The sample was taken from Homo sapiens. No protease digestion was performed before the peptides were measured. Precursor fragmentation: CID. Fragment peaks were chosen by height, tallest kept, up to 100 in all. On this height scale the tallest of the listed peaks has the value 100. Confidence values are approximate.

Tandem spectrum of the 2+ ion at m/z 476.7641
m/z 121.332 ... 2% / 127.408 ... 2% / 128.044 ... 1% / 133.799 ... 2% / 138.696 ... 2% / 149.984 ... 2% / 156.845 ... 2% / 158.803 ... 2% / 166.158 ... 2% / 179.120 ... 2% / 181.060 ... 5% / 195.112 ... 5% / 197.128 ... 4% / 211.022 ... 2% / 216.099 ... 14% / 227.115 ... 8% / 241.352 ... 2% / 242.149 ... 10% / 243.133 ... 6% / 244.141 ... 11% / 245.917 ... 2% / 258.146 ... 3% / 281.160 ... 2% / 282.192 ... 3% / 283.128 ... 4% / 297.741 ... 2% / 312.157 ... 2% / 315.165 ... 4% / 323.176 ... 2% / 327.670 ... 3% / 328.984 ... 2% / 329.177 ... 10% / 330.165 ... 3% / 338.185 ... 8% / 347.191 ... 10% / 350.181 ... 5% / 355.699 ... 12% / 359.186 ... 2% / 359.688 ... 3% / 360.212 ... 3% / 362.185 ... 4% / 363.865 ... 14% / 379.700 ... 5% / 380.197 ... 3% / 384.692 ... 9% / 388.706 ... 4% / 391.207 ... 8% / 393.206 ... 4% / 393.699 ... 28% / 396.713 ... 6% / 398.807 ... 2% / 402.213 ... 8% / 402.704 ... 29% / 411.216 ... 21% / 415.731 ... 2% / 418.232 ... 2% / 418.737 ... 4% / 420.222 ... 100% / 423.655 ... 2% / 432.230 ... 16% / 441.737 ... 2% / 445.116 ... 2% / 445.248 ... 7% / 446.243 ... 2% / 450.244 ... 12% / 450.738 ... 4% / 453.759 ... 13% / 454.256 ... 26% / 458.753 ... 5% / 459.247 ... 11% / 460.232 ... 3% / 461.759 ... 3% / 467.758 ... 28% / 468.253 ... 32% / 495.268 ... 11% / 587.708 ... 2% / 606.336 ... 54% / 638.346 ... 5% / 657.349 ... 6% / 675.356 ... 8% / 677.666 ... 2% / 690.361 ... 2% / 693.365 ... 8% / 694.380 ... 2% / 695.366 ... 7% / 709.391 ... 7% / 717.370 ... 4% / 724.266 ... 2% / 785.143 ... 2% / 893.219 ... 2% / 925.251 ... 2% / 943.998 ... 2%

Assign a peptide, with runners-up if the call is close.
SRFSKSQL - fairly high

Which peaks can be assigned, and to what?
  347.19 y3
  709.39 y6
  244.14 b2
  391.21 b3
  606.34 b5
  693.37 b6
  411.22 b7(2+)
  242.15 y2-H2O
  243.13 y2-NH3
  329.18 y3-H2O
  330.17 y3-NH3
  227.12 b2-NH3
  460.23 b4-H2O
  675.36 b6-H2O
  338.19 b6-H2O(2+)
  402.21 b7-H2O(2+)
  402.70 b7-NH3(2+)
  467.76 precursor-H2O(2+)
  468.25 precursor-NH3(2+)